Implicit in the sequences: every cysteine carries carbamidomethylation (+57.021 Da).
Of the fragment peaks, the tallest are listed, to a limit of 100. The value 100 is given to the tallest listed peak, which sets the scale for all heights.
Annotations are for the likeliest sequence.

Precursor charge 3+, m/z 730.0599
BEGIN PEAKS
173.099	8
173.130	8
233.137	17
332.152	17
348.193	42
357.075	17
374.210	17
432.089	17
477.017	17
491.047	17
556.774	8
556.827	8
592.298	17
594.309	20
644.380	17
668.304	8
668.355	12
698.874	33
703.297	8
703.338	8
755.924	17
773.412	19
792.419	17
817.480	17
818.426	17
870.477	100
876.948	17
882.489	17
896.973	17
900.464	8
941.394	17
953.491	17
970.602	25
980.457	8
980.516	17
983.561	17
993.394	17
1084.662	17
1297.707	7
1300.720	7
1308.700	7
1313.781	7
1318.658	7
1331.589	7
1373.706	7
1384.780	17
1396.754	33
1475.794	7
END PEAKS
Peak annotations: 173.13: a2; 348.19: b3; 374.21: int PYL; 644.38: y6; 698.87: y13++; 773.41: y7; 792.42: b7; 870.48: y8; 876.95: y16-NH3++; 983.56: y9; 1300.72: b12-H2O; 1396.75: y13
Best candidate: SLFAPYLPQSTLPELIADGR
Reliability: fairly high, 90%
Other possibilities: none close
Mods: none
Molecular formula: C101H158N24O30
Calculated monoisotopic mass: 2187.1576 Da
Mass error: +0.1 ppm
Share of listed intensity explained: 41%
Bonds covered: 6 of 19
Precursor neutral mass: 2187.158 Da

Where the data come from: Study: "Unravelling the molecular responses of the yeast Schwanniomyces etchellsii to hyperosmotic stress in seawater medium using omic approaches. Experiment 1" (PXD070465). Experimental condition: organism: Schwanniomyces etchellsii; strain: CECT 11406; material: yeast cells. The peptides come from proteins digested with trypsin. The spectra were recorded on TripleTOF 6600+.